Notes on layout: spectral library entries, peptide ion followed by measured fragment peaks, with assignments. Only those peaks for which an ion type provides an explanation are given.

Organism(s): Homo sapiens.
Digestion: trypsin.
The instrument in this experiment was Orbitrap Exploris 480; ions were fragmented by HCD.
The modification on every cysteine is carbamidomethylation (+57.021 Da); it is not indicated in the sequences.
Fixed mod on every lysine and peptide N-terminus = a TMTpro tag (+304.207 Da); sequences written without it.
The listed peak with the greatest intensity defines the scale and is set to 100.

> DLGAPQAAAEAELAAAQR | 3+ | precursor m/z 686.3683
1. (661.383, 100) = b(4)
2. (226.118, 37) = internal PQ
3. (115.086, 22) = internal AA-CO
4. (829.451, 19) = y(8)
5. (590.346, 18) = b(3)
6. (297.155, 16) = internal APQ
7. (1029.528, 14) = y(10)
8. (516.288, 13) = y(5)
9. (958.490, 13) = y(9)
10. (629.371, 12) = y(6)
11. (633.388, 12) = a(4)
12. (758.414, 11) = y(7)
13. (445.251, 10) = y(4)
14. (1100.566, 9) = y(11)
15. (175.119, 9) = y(1)
16. (1171.604, 7) = y(12)
17. (886.493, 7) = b(6)
18. (201.087, 7) = internal AE
19. (420.241, 5) = b(1)
20. (374.214, 5) = y(3)
21. (368.192, 5) = internal APQA
22. (198.123, 4) = internal PQ-CO
23. (957.530, 4) = b(7)
24. (143.081, 3) = internal AA
25. (533.324, 3) = b(2)
26. (272.123, 3) = internal AAE
27. (1028.568, 3) = b(8)
28. (303.177, 3) = y(2)
29. (286.150, 3) = y(2)-NH3
30. (940.483, 2) = y(9)-H2O
Posterior probability: 99%

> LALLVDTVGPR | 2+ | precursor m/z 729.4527
1. (529.308, 100) = y(5)
2. (418.298, 32) = b(1)
3. (312.166, 29) = y(3)-NH3
4. (305.214, 26) = tag ion
5. (715.503, 25) = b(4)
6. (602.418, 21) = b(3)
7. (489.334, 20) = b(2)
8. (390.302, 19) = a(1)
9. (255.145, 18) = y(2)-NH3
10. (1040.607, 15) = y(10)
11. (929.599, 11) = b(6)
12. (814.569, 11) = b(5)
13. (969.569, 10) = y(9)
14. (175.118, 9) = y(1)
15. (743.402, 7) = y(7)
Posterior probability: 99%

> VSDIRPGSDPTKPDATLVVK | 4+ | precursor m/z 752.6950
1. (606.340, 100) = b(3)
2. (616.332, 91) = b(9)++
3. (451.319, 60) = y(1)
4. (801.478, 51) = y(17)+++
5. (550.387, 40) = y(2)
6. (889.055, 35) = y(11)++
7. (649.455, 28) = y(3)
8. (692.051, 28) = b(14)+++
9. (934.623, 27) = y(6)
10. (305.214, 24) = tag ion
11. (1231.660, 21) = b(9)
12. (1146.703, 20) = y(8)
13. (749.411, 19) = b(16)+++
14. (787.105, 18) = b(17)+++
15. (404.282, 14) = b(1)
16. (762.540, 13) = y(4)
17. (820.131, 11) = b(18)+++
18. (438.266, 11) = b(5)++
19. (863.585, 9) = y(5)
20. (843.488, 8) = internal PTKPD
Posterior probability: 99%

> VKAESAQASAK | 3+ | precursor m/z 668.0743
1. (404.282, 100) = b(1)
2. (305.214, 78) = tag ion
3. (451.319, 57) = y(1)
4. (662.401, 44) = parent-NH3+++
5. (609.389, 40) = y(3)
6. (661.899, 35) = b(7)++
7. (597.868, 33) = b(6)++
8. (697.417, 31) = b(8)++
9. (680.423, 30) = y(4)
10. (376.287, 26) = a(1)
11. (518.835, 23) = b(4)++
12. (562.350, 23) = b(5)++
13. (522.356, 22) = y(2)
14. (966.555, 21) = y(7)
15. (808.485, 16) = y(5)
16. (799.969, 14) = y(10)++
17. (740.935, 14) = b(9)++
18. (1166.637, 14) = y(9)
Posterior probability: 99%

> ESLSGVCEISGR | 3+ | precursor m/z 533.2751
1. (721.328, 100) = y(6)
2. (778.424, 76) = b(5)
3. (521.288, 59) = b(2)
4. (432.255, 44) = y(4)
5. (561.297, 37) = y(5)
6. (319.172, 34) = y(3)
7. (434.256, 32) = b(1)
8. (634.371, 26) = b(3)
9. (290.080, 23) = internal CE
10. (721.403, 21) = b(4)
11. (503.277, 17) = b(2)-H2O
12. (175.118, 16) = y(1)
13. (760.414, 16) = b(5)-H2O
14. (877.416, 14) = y(8)
15. (877.492, 13) = b(6)
16. (964.449, 13) = y(9)
17. (305.214, 13) = tag ion
18. (262.085, 12) = internal CE-CO
19. (606.377, 11) = a(3)
20. (158.092, 11) = y(1)-NH3
21. (232.140, 9) = y(2)
22. (302.145, 9) = y(3)-NH3
23. (820.395, 8) = y(7)
24. (543.287, 8) = y(5)-H2O
25. (849.500, 8) = a(6)
26. (403.164, 6) = internal CEI
27. (215.113, 6) = y(2)-NH3
28. (361.167, 6) = y(6)++
29. (703.392, 5) = b(4)-H2O
Posterior probability: 99%